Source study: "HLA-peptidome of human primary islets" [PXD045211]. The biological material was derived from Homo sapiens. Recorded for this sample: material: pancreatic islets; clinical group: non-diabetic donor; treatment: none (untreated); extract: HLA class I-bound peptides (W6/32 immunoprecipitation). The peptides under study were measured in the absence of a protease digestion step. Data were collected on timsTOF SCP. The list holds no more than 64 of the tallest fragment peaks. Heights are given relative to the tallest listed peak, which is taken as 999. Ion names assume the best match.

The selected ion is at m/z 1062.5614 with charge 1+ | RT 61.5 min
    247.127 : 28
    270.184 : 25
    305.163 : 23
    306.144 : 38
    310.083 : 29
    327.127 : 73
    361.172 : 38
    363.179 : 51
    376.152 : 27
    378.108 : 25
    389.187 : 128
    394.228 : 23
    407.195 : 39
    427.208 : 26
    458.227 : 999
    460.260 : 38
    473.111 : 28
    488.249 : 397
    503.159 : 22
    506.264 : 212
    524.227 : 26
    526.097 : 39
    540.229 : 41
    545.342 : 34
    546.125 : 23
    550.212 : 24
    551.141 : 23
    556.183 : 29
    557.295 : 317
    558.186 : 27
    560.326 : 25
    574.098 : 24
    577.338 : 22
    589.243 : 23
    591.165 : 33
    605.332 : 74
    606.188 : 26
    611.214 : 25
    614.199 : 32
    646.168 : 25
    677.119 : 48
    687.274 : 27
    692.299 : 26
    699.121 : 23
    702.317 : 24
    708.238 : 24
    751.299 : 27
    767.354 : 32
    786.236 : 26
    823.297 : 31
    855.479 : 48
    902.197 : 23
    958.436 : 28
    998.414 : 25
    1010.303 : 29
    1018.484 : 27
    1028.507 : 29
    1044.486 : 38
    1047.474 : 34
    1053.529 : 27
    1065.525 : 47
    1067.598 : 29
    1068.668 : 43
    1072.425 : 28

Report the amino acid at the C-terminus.
Leucine or isoleucine, L/I.

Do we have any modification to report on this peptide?
Yes (cyclisation to pyroglutamate on the N-terminus).

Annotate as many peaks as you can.
y5: 458.227
b5-H2O: 488.249
y6: 557.295
b5: 506.264
b6: 605.332
int(PGGD): 327.127
b4: 407.195
b3: 306.144
y4: 361.172
y2: 247.127
a6: 577.338

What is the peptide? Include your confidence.
[-17.0265]-QPPTVVPGGDL (99%)

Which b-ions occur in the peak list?
b3, b4, b5 and b6.

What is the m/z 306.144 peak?
The signal at m/z 306.144 is annotated b3: the first 3 residues (QPP), charge 1+.

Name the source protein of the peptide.
Tubulin alpha-1A chain (TUBA1A, Q71U36), residues 358 to 368 (other genes whose proteins hold it: 6).